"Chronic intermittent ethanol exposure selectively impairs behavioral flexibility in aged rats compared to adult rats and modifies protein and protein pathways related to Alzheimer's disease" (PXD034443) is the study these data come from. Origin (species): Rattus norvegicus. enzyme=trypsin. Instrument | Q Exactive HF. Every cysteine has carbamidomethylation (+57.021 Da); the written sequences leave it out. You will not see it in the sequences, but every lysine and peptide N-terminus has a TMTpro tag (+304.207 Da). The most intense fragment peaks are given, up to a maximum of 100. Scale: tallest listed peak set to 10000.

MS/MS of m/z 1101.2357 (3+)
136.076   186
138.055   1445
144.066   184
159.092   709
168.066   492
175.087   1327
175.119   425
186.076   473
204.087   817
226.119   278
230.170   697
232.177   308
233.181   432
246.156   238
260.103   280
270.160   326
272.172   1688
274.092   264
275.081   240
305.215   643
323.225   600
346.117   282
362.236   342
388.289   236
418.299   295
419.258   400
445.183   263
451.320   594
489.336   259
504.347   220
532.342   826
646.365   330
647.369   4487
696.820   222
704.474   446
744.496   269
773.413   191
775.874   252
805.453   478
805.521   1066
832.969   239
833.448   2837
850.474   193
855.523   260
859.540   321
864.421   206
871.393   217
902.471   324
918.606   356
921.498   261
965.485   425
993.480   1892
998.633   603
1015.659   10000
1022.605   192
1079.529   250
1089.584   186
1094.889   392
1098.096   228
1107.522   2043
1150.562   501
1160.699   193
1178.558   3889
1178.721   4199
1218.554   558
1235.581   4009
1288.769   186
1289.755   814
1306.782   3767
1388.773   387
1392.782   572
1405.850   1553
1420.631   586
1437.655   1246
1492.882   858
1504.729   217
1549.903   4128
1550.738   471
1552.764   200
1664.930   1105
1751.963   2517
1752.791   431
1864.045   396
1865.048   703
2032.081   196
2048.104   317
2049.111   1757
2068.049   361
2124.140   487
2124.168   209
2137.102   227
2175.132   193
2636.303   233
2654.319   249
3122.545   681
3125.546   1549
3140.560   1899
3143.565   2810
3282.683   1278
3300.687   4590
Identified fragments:
- y1 +R, 175.119
- y2 +P, 272.172
- y3 +K, 704.474
- y4 +T, 805.521
- y5 +I, 918.606
- y6 +P, 1015.659
- y7 +Y, 1178.721
- y8 +Q, 1306.782
- y9 +V, 1405.850
- y10 +S, 1492.882
- y11 +G, 1549.903
- y12 +D, 1664.930
- y12^2, 832.969
- y13 +S, 1751.963
- y14 +L, 1865.048
- y16 +GW(ox), 2124.140
- y17^2 +A, 1098.096
- b1 +G, 362.236
- b2 +G, 419.258
- b3 +L, 532.342
- b4 +D, 647.369
- b5 +W, 833.448
- b6 +C, 993.480
- b7 +N, 1107.522
- b8 +A, 1178.558
- b9 +G, 1235.581
- b10 +W(ox), 1437.655
- b11 +L, 1550.738
- b13 +SD, 1752.791
- y6-NH3, 998.633
- y8-H2O, 1288.769
- y8-NH3, 1289.755
- y15-H2O, 2049.111
- y17-NH3^2, 1089.584
- b9-NH3, 1218.554
- b10-NH3, 1420.631
- a3, 504.347
- a5, 805.453
- a6, 965.485
- a7, 1079.529
- a8, 1150.562
- internal GW(ox), 260.103
- internal CN, 275.081
- internal CNA, 346.117
- internal NAGW(ox), 445.183
- internal PITK, 744.496
- immonium Y, 136.076
- immonium W, 159.092
- cleaved tag, 305.215
Candidate: GGLDWCNAGW(ox)LSDGSVQYPITKPR
How sure: highly likely
Other candidates: none close
PTMs: oxidation on W10
Precursor error: +0.2 ppm
Bonds covered: 23 of 23
Taxon: Rattus norvegicus
Measured neutral mass: 3300.685 Da
Order taken from the database: none